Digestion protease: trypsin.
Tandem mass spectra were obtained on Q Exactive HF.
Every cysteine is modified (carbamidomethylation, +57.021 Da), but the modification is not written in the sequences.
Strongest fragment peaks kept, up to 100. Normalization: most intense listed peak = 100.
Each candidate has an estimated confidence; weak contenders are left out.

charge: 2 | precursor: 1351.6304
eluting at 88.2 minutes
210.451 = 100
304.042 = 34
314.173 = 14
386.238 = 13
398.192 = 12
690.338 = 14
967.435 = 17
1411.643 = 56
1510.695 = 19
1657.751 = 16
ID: AEILGNWNM(+15.99)FVGSQATNYGEDLTR (90%)
Mods: oxidation on M9
Formula: C117H176N32O40S
Calculated monoisotopic mass: 2701.2442 Da
Mass error: +0.7 ppm
Residues whose order the peaks leave open: A1-I3, L4-M9, G12-T16, N17-Y18, G19-R24
Assigned peaks: 690.338 [y6] | 967.435 [y8] | 1411.643 [y13] | 1510.695 [y14] | 1657.751 [y15] | 314.173 [b3]